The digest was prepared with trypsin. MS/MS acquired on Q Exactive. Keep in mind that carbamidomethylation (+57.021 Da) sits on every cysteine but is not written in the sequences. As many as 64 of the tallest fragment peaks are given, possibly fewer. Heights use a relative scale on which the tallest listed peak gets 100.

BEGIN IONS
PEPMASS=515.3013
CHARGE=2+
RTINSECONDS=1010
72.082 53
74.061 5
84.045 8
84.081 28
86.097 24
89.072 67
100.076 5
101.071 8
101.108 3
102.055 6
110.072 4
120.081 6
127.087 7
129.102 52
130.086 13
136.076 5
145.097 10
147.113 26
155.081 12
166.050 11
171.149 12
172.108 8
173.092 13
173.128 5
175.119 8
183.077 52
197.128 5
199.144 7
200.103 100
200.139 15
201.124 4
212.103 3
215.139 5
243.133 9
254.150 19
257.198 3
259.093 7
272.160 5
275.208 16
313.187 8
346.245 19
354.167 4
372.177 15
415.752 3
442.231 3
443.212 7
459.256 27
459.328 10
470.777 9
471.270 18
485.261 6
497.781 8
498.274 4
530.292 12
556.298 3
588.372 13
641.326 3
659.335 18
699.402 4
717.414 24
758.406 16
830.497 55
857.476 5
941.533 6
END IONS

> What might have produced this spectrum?
AQLEEIAKK - secure

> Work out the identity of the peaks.
84.045 = imm. E-H2O; 84.081 = imm. K-NH3; 86.097 = imm. L/I; 101.071 = imm. Q; 101.108 = imm. K; 102.055 = imm. E; 129.102 = y1-H2O; 130.086 = y1-NH3; 147.113 = y1; 172.108 = a2; 183.077 = b2-NH3; 200.103 = b2; 200.139 = int. AK; 215.139 = int. LE-CO; 243.133 = int. LE; 257.198 = y2-H2O; 259.093 = int. EE; 275.208 = y2; 313.187 = b3; 346.245 = y3; 354.167 = int. LEE-H2O; 372.177 = int. LEE; 415.752 = y7 2+; 442.231 = b4; 443.212 = int. EEIA; 459.328 = y4; 470.777 = y8-H2O 2+; 471.270 = y8-NH3 2+; 485.261 = int. LEEI; 588.372 = y5; 699.402 = y6-H2O; 717.414 = y6; 830.497 = y7; 941.533 = y8-NH3

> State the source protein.
Large ribosomal subunit protein uL11 (rplK, Q1D7U7), residues 110 to 118.

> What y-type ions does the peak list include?
y1, y2, y3, y4, y5, y6 and y7.

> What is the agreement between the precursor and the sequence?
Referenced to the computed m/z of 515.3006, the error is +1.4 ppm.

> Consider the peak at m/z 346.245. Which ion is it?
The ion y3 gives the peak at m/z 346.245; it corresponds to the last 3 residues (AKK), charge 1+.